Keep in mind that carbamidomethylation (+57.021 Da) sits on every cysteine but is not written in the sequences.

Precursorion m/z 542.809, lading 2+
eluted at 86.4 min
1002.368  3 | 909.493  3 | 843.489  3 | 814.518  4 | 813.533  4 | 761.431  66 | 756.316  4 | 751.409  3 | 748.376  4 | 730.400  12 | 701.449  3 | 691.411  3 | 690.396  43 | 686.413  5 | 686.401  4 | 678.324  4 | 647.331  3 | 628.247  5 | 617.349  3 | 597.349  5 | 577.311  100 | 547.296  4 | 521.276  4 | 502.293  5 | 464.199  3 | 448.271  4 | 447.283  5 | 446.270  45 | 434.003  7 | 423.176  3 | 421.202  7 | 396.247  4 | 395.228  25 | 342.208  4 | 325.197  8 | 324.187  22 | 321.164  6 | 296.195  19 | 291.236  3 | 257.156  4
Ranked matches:
- (-18.01)-ELVALMSAIR, 40%
- anything else, 60%
Precursor neutral mass: 1083.603 Da
Annotated peaks: 296.20 [a3]; 324.19 [b3]; 395.23 [b4]; 446.27 [y4]; 577.31 [y5]; 690.40 [y6]; 761.43 [y7]

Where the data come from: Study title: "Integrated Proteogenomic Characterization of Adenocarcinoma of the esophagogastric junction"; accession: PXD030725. Material from Homo sapiens was analysed. Recorded for this sample: material: esophagogastric junction tissue. Cleaved with trypsin. Recorded on autoflex.